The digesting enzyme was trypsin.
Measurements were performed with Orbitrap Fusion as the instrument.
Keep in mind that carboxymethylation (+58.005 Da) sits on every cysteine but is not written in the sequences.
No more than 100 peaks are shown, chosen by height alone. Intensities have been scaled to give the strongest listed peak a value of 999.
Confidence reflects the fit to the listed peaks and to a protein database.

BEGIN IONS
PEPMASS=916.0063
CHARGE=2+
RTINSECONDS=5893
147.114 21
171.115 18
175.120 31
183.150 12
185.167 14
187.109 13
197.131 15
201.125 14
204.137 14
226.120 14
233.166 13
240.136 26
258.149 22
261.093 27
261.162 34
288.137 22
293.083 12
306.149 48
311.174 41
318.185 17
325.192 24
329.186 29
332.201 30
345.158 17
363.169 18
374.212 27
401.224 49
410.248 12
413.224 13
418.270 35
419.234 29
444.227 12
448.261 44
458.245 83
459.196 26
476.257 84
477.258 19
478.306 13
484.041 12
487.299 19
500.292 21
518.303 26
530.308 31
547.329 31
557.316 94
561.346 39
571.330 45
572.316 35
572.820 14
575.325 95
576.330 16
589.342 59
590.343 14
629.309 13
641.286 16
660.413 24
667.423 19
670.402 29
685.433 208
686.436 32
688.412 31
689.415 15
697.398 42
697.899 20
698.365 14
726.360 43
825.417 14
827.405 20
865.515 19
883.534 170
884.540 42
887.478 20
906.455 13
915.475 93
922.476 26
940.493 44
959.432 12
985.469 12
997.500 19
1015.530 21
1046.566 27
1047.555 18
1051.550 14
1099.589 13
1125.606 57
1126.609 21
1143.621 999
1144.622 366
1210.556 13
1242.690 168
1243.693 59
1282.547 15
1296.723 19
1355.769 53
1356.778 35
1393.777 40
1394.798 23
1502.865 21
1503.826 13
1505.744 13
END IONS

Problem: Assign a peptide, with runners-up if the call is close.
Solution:
1. GISAFLVPM[Dioxidation]PTPGLTLGK | 90%

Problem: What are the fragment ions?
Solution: 147.114: y1, 171.115: b2, 187.109: y2-NH3, 197.131: int VP, 201.125: int IS, 204.137: y2, 233.166: int FL-CO, 240.136: b3-H2O, 258.149: b3, 261.093: int PM[Dioxidation], 261.162: int FL, 288.137: int SAF-H2O, 306.149: int SAF, 311.174: b4-H2O, 329.186: b4, 332.201: int AFL, 418.270: y4, 419.234: int ISAF, 448.261: a5, 458.245: b5-H2O, 459.196: int PM[Dioxidation]PT, 476.257: b5, 477.258: b5 13C, 561.346: a6, 571.330: b6-H2O, 572.316: y11++, 572.820: y11++ 13C, 589.342: b6, 590.343: b6 13C, 660.413: a7, 667.423: y7-H2O, 670.402: b7-H2O, 685.433: y7, 686.436: y7 13C, 688.412: b7, 689.415: b7 13C, 865.515: y9-H2O, 883.534: y9, 884.540: y9 13C, 1046.566: y10, 1125.606: y11-H2O, 1126.609: y11-H2O 13C, 1143.621: y11, 1144.622: y11 13C, 1242.690: y12, 1243.693: y12 13C, 1355.769: y13, 1356.778: y13 13C